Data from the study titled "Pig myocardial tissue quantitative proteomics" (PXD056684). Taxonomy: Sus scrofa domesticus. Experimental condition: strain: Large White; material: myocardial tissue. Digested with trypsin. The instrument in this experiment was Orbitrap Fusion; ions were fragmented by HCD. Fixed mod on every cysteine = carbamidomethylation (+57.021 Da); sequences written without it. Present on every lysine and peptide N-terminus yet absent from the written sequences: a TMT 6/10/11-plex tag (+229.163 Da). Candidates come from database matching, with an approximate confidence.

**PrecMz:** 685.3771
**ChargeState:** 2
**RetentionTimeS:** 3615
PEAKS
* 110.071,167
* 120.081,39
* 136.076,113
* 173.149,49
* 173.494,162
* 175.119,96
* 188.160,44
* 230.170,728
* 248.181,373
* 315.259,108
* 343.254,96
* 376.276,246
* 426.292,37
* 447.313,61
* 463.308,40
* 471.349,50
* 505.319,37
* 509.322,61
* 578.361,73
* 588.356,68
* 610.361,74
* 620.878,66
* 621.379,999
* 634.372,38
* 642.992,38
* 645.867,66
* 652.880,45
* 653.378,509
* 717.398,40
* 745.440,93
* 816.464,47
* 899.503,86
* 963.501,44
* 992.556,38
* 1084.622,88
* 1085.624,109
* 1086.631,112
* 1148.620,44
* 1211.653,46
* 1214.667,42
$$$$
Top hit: LM[Oxidation]VEM[Oxidation]EK
How sure: fairly confident
Modified residues: oxidation on M2 and oxidation on M5 | Precursor mass error: -0.2 ppm | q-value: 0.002 | Measured neutral mass: 1368.740 Da | Stretches of unproven order: M2-M5
Peak assignments: 230.170 whole tag | 653.378 prec-64^2+ | 376.276 y1 | 315.259 a1 | 343.254 b1 | 588.356 y3-64 | 816.464 y5-64 | 963.501 y6-64 | 717.398 y4-64 | 505.319 y2 | 426.292 b2-64